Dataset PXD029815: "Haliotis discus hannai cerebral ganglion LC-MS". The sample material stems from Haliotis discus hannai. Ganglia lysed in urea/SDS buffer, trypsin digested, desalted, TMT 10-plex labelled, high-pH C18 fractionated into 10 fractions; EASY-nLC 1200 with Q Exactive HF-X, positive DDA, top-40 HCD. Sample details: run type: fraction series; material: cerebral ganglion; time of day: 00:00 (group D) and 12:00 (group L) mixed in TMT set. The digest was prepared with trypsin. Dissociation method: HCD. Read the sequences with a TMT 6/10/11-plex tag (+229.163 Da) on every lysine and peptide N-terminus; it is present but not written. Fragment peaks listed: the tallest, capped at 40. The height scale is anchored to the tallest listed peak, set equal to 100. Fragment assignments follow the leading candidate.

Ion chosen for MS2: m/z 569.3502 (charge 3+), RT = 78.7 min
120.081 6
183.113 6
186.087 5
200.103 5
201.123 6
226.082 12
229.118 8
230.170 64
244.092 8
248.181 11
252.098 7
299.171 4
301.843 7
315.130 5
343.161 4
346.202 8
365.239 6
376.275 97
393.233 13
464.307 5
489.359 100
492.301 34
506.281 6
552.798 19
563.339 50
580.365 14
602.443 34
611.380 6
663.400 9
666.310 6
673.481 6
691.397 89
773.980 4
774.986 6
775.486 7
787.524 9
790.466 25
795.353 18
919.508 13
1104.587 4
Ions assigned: 489.359 y_2; 376.275 y_1; 691.397 b_4; 230.170 tag ion; 563.339 b_3; 602.443 y_3; 492.301 b_2; 790.466 b_5; 393.233 b_1; 919.508 b_6; 226.082 int EN-H2O; 787.524 y_5; 663.400 a_4; 244.092 int EN; 229.118 int VE; 673.481 y_4; 365.239 a_1; 201.123 int VE-CO; 315.130 int ENA; 464.307 a_2; 186.087 int NA; 200.103 int AQ; 299.171 int VAQ; 343.161 int VEN; 1104.587 b_8
Best match: YVAQVENALLK
Assignment confidence: very strong, 99%
Competing matches: none
PTMs: only the fixed ones
Calculated monoisotopic mass: 1705.0180 Da
Mass error: +6.3 ppm
Intensity explained: 82%
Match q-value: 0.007
Observed mass: 1705.029 Da
Termini: one end was not made by the enzyme